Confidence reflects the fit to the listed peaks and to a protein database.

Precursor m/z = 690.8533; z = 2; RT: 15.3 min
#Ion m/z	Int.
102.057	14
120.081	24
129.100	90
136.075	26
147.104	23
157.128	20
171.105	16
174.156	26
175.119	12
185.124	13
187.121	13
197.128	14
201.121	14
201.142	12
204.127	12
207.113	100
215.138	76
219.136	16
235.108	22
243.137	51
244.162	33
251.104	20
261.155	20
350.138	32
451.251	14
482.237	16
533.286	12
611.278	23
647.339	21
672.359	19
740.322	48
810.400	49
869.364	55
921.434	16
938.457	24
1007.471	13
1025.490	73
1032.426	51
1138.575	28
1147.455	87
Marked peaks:
244.162  y(2) +PK
533.286  y(5) +STT
647.339  y(6) +N
810.400  y(7) +Y
938.457  y(8) +Q
1025.490  y(9) +S
1138.575  y(10) +L
243.137  b(2) +EL
921.434  y(8)-NH3
1007.471  y(9)-H2O
102.057  a(1)
215.138  a(2)
136.075  Imm-Y
Candidates, best first:
1. ELLSQYNSTTPK - 0.99
PTMs: none
Elemental formula: C60H97N15O22
Theoretical neutral mass: 1379.6933 Da
Mass error: -0.9 ppm
Intensity explained: 35%
Backbone bonds with an ion: 7 of 11
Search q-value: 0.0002
Measured neutral mass: 1379.692 Da

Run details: Digestion enzyme: trypsin.